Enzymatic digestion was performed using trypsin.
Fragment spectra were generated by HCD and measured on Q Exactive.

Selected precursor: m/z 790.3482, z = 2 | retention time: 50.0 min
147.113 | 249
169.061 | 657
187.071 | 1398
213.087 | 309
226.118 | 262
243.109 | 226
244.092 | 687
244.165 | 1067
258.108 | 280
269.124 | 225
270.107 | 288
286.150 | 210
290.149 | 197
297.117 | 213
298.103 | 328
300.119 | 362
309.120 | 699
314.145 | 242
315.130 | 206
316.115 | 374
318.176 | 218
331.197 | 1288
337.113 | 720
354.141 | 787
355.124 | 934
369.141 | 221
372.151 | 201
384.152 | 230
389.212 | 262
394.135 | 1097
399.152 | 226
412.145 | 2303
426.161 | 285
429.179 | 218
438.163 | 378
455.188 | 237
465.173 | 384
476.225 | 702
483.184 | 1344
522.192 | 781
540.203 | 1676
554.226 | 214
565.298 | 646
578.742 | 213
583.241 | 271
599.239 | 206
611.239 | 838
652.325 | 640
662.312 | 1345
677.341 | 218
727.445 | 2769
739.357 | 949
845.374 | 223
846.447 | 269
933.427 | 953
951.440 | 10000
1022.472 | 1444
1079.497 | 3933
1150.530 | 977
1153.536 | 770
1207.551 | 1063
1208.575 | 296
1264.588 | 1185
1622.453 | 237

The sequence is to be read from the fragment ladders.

The precursor ion (m/z 790.3482, charge 2+) has a neutral mass of 1578.682 Da.

We read the y series from the C-terminus, starting from water plus a proton (19.018):
y1 147.113: +128.095 = K
y2 244.165: +97.052 = P
y3 331.197: +87.032 = S
y5 565.298: +234.101 = a gap that may be A + Y, or F + S, or H + P (this step gives no order)
y6 652.325: +87.027 = S
y7 739.357: +87.032 = S
y9 951.440: +212.083 = a gap that may be D + P (this step gives no order)
y10 1022.472: +71.032 = A
y11 1079.497: +57.025 = G
y12 1150.530: +71.033 = A
y13 1207.551: +57.021 = G
y14 1264.588: +57.037 = G
Going from the last y ion to the whole peptide (MH+): 315.10 = a stretch of undetermined residues

Reading from the N-terminal end, the b series starts at a proton (1.007):
b(n) 187.071: +186.064 = a gap that may be W, or A + D, or E + G (this step gives no order)
b(n) 316.115: +129.044 = E

Partial sequence: <gap 186.064>EGGAGA<gap 212.083>SS<gap 234.101>SPK.

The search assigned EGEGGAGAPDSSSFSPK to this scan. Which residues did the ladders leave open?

The gap of 186.064 is EG, calculated 186.064.
The gap of 212.083 is PD, calculated 212.080.
The gap of 234.101 is SF, calculated 234.100.
The whole peptide comes to 1578.680 Da, against 1578.682 measured.

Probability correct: 0.99
Fragment ions:
ion	m/z
y1	147.113
b2-H2O	169.061
b2	187.071
int(PD)	213.087
int(GAP)	226.118
int(GGAG)	243.109
int(GEG)	244.092
y2	244.165
b3-H2O	298.103
int(PDS)	300.119
int(EGGA)	315.130
b3	316.115
y3	331.197
b4-H2O	355.124
b5-H2O	412.145
y9(2+)	476.225
b6-H2O	483.184
b7-H2O	540.203
y5	565.298
b8-H2O	611.239
y6	652.325
y7	739.357
y9-H2O	933.427
y9	951.440
y10	1022.472
y11	1079.497
y12	1150.530
y13	1207.551
y14	1264.588